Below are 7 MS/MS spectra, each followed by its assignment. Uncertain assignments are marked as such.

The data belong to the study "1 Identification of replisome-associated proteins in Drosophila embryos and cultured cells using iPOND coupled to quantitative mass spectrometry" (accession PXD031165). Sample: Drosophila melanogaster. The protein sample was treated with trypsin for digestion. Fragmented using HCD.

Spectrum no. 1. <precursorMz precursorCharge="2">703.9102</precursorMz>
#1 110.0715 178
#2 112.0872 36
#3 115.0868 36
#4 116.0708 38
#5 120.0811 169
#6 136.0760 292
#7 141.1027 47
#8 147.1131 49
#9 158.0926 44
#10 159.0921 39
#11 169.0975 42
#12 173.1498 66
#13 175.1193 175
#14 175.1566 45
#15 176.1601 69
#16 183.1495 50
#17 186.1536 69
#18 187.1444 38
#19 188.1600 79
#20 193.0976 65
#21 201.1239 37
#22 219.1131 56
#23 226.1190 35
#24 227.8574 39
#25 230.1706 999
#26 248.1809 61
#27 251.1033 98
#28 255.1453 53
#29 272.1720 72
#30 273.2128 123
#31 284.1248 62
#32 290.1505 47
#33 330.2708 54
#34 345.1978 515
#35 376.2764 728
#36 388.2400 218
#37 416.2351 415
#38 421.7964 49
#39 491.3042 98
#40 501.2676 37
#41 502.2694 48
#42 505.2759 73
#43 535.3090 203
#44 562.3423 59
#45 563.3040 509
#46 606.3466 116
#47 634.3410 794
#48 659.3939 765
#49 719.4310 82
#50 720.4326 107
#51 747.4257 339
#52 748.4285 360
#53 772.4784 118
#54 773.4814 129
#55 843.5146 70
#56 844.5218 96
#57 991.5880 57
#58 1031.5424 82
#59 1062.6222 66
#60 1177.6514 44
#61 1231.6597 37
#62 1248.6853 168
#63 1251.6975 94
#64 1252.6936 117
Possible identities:
- (+229.16)-DAFALPADK(+229.16) via the M+1 peak	99%
Molecular formula: C59[13C]8H106N12[15N]2O18 | Matched intensity: 72% | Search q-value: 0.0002 | Observed mass: 1405.806 Da (M+1 peak)
Explained peaks:
Imm-F: 120.08
int(PA-CO): 141.10
int(PA): 169.10
int(AF): 219.11
whole tag: 230.17
int(PAD): 284.12
int(AFA): 290.15
b_1: 345.20
y_1: 376.28
a_2: 388.24
b_2: 416.24
y_2: 491.30
a_3: 535.31
y_3: 562.34
b_3: 563.30
a_4: 606.35
b_4: 634.34
y_4: 659.39
a_5: 719.43
a_5 isotope: 720.43
b_5: 747.43
b_5 isotope: 748.43
y_5: 772.48
y_5 isotope: 773.48
y_6: 843.51
y_6 isotope: 844.52

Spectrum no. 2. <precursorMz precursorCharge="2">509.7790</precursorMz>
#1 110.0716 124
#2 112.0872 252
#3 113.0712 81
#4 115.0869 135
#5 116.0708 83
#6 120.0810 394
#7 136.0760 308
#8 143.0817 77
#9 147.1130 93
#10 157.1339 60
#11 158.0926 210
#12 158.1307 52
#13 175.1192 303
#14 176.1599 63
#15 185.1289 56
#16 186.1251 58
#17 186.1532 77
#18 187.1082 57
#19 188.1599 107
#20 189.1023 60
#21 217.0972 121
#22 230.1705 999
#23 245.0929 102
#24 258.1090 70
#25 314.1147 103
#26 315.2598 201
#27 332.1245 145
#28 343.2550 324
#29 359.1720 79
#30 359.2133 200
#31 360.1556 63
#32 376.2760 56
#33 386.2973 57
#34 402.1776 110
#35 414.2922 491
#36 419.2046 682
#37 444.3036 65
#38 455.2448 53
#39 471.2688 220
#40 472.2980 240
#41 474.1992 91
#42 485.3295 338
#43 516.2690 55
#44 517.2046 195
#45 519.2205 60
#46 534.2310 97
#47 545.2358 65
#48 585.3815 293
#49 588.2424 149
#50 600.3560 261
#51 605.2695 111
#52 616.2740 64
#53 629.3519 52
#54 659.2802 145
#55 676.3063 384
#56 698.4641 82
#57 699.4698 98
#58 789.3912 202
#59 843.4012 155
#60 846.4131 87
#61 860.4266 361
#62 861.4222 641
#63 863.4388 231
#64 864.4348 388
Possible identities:
- (+229.16)-LAADD(-18.01)FR	85%
Molecular formula: C43[13C]4H72N11[15N]O13 | Matched intensity: 50% | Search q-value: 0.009 | Observed mass: 1017.543 Da
Explained peaks:
Imm-R-NH3: 112.09
Imm-F: 120.08
y_1-NH3: 158.09
y_1: 175.12
whole tag: 230.17
int(AAD): 258.11
a_1: 315.26
b_1: 343.26
a_2: 386.30
y_3-NH3: 402.18
b_2: 414.29
y_3: 419.20
b_3: 485.33
y_4-NH3: 517.20
y_4: 534.23
y_5-NH3: 588.24
b_4: 600.36
y_5: 605.27
y_6-NH3: 659.28
y_6: 676.31

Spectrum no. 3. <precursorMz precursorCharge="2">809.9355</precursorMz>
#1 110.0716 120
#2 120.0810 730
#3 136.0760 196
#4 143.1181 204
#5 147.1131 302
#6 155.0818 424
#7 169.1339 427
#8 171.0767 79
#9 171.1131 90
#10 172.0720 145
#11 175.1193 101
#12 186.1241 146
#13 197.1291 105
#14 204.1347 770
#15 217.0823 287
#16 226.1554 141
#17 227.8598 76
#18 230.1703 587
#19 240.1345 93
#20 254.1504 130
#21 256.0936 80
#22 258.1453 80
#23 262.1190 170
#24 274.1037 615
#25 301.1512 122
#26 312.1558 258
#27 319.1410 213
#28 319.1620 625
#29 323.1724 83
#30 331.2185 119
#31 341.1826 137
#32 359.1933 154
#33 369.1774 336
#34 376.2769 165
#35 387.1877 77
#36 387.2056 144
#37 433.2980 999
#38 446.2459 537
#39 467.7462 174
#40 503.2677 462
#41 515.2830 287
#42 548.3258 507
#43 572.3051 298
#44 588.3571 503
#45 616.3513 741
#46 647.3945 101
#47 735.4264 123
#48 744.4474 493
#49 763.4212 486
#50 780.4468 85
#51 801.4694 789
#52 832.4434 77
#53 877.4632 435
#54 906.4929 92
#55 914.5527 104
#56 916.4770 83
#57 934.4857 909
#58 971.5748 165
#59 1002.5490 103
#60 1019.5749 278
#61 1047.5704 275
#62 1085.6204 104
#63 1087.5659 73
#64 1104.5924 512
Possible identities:
- TDGIFNGLGPVDGK(+229.16)	99%
Molecular formula: C69[13C]4H116N17[15N]O23 | Matched intensity: 38% | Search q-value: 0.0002 | Observed mass: 1617.856 Da
Explained peaks:
Imm-F: 120.08
b_2: 217.08
whole tag: 230.17
int(GPV): 254.15
b_3-H2O: 256.09
b_3: 274.10
int(PVD): 312.16
int(FNG): 319.14
a_4: 359.19
b_4-H2O: 369.18
y_1: 376.28
b_4: 387.19
y_2: 433.30
y_3: 548.33
y_4: 647.39
y_5: 744.45
y_6: 801.47
y_7: 914.55
y_8: 971.57
y_9: 1085.62

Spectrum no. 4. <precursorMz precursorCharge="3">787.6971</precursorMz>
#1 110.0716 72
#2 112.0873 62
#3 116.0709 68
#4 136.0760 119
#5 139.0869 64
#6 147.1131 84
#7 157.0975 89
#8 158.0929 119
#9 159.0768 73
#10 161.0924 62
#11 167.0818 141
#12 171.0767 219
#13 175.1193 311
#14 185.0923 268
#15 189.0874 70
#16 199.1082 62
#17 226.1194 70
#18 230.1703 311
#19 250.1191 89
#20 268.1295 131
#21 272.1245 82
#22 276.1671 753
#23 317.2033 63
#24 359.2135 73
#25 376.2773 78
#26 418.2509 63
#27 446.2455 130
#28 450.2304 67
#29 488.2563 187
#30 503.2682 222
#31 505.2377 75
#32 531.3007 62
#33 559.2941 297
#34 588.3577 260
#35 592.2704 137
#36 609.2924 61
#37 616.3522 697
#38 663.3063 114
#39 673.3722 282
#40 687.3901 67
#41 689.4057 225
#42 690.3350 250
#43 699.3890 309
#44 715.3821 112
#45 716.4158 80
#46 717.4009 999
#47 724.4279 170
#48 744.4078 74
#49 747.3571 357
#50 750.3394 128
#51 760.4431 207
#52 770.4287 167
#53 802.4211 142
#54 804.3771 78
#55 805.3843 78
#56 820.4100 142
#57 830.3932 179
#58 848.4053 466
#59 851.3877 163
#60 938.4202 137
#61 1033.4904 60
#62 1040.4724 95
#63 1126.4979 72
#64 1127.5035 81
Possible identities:
- (+229.16)-EEAMGTPSTTSTSTSASGGDTR via the M+1 peak	99%
Molecular formula: C89[13C]4H155N26[15N]O42S | Matched intensity: 41% | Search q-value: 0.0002 | Observed mass: 2360.069 Da (M+1 peak)
Explained peaks:
Imm-R-NH3: 112.09
y_1-NH3: 158.09
y_1: 175.12
whole tag: 230.17
y_2: 276.17
b_1: 359.21
b_2: 488.26
y_5: 505.24
a_3: 531.30
b_3: 559.29
y_6: 592.27
y_7: 663.31
b_4: 690.34
b_5: 747.36
y_8: 750.34
a_6: 820.41
b_6-H2O: 830.39
b_6: 848.41
y_9: 851.39
y_10: 938.42
y_12: 1126.50
y_12 isotope: 1127.50

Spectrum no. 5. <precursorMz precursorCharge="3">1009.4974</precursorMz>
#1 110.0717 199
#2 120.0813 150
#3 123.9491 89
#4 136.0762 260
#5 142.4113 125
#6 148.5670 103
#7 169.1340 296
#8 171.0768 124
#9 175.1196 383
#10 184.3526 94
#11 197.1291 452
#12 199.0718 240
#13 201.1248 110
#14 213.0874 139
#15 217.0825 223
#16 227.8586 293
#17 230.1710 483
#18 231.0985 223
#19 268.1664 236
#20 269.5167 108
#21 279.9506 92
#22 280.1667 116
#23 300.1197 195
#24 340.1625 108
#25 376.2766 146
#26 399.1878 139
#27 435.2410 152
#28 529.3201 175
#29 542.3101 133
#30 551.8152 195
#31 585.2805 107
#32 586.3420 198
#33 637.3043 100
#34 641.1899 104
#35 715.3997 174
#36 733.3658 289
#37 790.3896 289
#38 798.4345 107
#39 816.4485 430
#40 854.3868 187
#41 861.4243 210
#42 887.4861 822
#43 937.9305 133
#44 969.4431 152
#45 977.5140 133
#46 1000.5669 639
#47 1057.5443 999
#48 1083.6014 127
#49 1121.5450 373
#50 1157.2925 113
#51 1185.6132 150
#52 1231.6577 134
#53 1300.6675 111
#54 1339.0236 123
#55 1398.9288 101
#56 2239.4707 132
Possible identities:
- (+229.16)-IGEWTALTESESELQPVAGP(+15.99)GYTGMR via the M+2 peak	55%
- (+229.16)-IGEWTALTESESELQPVAGPGYTGM(+15.99)R via the M+2 peak	25%
- (+229.16)-IGEWTALTESESELQ(+0.98)PVAGPGYTGM(+15.99)R via the M+1 peak	5%
Observed mass: 3025.470 Da (M+2 peak)
Explained peaks (first sequence):
Imm-Y: 136.08
y_1: 175.12
whole tag: 230.17
int(PVA): 268.17
y_7 2+: 399.19
b_3: 529.32
b_4: 715.40
b_5-H2O: 798.43
b_5: 816.45
y_8: 854.39
b_6: 887.49
b_7: 1000.57
b_8-H2O: 1083.60
y_11: 1121.55

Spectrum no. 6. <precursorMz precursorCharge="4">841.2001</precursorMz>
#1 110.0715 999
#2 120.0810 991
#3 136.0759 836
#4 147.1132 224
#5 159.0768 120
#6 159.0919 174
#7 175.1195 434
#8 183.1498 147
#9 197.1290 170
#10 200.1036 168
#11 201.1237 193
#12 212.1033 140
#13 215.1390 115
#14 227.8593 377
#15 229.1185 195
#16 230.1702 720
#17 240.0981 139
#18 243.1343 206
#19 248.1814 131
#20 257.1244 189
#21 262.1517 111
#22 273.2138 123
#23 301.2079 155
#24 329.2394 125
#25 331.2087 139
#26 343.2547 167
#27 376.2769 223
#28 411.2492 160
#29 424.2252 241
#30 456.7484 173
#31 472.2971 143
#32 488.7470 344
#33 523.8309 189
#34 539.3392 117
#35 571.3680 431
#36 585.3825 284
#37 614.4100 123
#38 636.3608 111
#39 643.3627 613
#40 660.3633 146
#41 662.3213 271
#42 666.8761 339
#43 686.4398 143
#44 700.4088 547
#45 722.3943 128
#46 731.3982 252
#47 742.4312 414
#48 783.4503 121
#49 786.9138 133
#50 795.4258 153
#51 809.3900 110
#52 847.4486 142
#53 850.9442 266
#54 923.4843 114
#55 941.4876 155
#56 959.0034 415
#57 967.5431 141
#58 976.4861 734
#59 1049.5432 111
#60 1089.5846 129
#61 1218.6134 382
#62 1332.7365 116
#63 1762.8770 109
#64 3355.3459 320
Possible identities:
- (+229.16)-ELLDM(+15.99)ELELIAQQQEGNDTTAIQK(+229.16)R via the M+1 peak	95%
Molecular formula: C137[13C]8H244N36[15N]2O50S | Matched intensity: 34% | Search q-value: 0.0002 | Observed mass: 3360.771 Da (M+1 peak)
Explained peaks:
y_1: 175.12
whole tag: 230.17
b_2: 472.30
y_7 2+: 523.83
b_3: 585.38
y_10 2+: 666.88
b_4: 700.41
y_11-H2O 2+: 722.39
y_11 2+: 731.40
b_5-CH4SO: 783.45
y_12-NH3 2+: 786.91
y_12 2+: 795.43
b_5: 847.45
y_13-NH3 2+: 850.94
y_14 2+: 923.48
y_15 2+: 959.00
b_6: 976.49
b_8: 1218.61
y_10: 1332.74

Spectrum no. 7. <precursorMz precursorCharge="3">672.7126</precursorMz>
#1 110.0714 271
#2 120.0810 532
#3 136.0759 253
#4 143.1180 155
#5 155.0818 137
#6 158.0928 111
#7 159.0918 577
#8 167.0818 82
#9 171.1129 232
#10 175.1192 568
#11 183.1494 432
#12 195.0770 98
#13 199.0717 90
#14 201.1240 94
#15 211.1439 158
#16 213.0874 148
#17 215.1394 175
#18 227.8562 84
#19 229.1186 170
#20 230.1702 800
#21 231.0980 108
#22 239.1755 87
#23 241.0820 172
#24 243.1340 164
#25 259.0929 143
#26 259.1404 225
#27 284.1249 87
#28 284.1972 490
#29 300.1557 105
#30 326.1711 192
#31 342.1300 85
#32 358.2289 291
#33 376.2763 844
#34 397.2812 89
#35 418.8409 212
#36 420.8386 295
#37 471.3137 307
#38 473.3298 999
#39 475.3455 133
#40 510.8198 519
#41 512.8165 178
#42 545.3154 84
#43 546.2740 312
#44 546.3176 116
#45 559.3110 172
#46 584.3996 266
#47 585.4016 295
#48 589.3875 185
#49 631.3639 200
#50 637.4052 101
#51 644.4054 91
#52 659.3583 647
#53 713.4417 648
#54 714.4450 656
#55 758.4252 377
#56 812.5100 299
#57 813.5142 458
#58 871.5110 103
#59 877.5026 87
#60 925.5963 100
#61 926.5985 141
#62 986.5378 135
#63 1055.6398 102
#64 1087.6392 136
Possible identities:
- (+229.16)-SDNIVLDALDAWPK(+229.16) via the M+1 peak	99%
Molecular formula: C86[13C]8H149N19[15N]2O27 | Matched intensity: 31% | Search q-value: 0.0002 | Observed mass: 2015.116 Da (M+1 peak)
Explained peaks:
Imm-W: 159.09
whole tag: 230.17
int(LDA): 300.16
y_1: 376.28
y_2: 473.33
b_3: 546.27
a_4: 631.36
b_4: 659.36
b_5: 758.43
b_6: 871.51
b_7: 986.54